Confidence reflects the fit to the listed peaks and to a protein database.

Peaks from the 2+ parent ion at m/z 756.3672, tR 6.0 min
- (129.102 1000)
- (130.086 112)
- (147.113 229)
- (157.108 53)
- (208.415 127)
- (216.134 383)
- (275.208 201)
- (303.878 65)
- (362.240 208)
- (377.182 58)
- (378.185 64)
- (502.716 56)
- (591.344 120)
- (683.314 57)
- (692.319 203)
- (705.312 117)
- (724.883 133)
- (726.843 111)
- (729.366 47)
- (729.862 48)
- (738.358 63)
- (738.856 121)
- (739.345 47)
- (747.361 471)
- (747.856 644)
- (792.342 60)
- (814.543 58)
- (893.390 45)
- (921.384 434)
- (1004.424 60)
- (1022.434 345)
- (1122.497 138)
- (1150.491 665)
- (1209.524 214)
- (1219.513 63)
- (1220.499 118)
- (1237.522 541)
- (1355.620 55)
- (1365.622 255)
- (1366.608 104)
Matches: {"RPQYC[Carbamidomethyl]SETQSKK": "very high"}
PTMs: carbamidomethylation on C5
Calculated monoisotopic mass: 1510.7198 Da
Error: +0.0 ppm
Cleavages seen: 8 of 11
From protein: Myopalladin (MYPN, Q86TC9)
Organism: Homo sapiens
Measured neutral mass: 1510.720 Da
Order taken from the database: P2-C5
Assignments: 129.102 [y1-H2O], 130.086 [y1-NH3], 147.113 [y1], 216.134 [internal SK], 275.208 [y2], 362.240 [y3], 502.716 [b8-H2O++], 591.344 [y5], 683.314 [b11++], 705.312 [b5], 747.361 [precursor-H2O++], 747.856 [precursor-NH3++], 792.342 [b6], 893.390 [a7], 921.384 [b7], 1004.424 [b8-H2O], 1022.434 [b8], 1122.497 [a9], 1150.491 [b9], 1209.524 [a10], 1219.513 [b10-H2O], 1220.499 [b10-NH3], 1237.522 [b10], 1355.620 [y11], 1365.622 [b11]

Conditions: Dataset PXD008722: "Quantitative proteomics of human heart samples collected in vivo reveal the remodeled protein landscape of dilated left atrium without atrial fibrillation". Species sampled: Homo sapiens. Conditions of this sample: material: right atrium biopsy; clinical group: mitral valve regurgitation; fraction: 10. Proteins were subjected to digestion with trypsin. Acquired on Q Exactive with HCD.